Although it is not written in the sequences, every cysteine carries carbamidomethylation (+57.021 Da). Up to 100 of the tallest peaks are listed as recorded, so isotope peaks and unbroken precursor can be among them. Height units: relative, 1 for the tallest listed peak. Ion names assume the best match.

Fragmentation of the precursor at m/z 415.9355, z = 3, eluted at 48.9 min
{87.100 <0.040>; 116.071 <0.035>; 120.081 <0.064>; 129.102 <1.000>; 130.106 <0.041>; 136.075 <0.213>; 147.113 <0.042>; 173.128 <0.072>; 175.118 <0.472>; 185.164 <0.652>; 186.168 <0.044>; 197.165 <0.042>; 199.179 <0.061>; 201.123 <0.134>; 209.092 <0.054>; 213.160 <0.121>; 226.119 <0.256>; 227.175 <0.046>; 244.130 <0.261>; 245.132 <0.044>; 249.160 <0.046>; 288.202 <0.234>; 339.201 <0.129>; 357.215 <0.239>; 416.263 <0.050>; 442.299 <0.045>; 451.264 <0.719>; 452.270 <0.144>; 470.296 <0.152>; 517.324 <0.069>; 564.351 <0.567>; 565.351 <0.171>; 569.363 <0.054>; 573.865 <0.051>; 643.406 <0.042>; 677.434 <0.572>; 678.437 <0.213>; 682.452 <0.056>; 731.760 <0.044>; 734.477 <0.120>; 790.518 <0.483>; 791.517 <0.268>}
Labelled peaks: 175.118: y1; 288.202: y2; 451.264: y3; 564.351: y4; 677.434: y5; 790.518: y6; 517.324: y8^2; 573.865: y9^2; 213.160: b2; 569.363: b5; 682.452: b6; 185.164: a2; 199.179: internal LL-28; 227.175: internal LL; 244.130: internal DK; 357.215: internal LDK; 470.296: internal LDKL; 136.075: imm Y; 186.168: a2+i; 245.132: internal DK+i; 452.270: y3+i; 565.351: y4+i; 678.437: y5+i; 791.517: y6+i
Ranking:
1. VLDKLLLYLR | very high
Modifications: none | Elemental formula: C60H104N14O14 | Calculated monoisotopic mass: 1244.7856 Da | Precursor error: -0.8 ppm | Bond coverage: 8 of 9 | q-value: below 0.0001 | Protein: Serrate RNA effector molecule homolog (SRRT, Q9BXP5) | Location: 608-617 | Species: Homo sapiens | Residues whose order the peaks leave open: D3-K4

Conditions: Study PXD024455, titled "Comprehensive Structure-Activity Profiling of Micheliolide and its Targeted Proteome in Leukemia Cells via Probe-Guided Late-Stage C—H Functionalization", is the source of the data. The biological source of the sample is Homo sapiens. Conditions of this sample: strain: M9-ENL1; material: cell lysate; extract: neutravidin pull-down with biotinylated micheliolide probe. enzyme=trypsin. Instrument: Q Exactive Plus; fragmentation: HCD.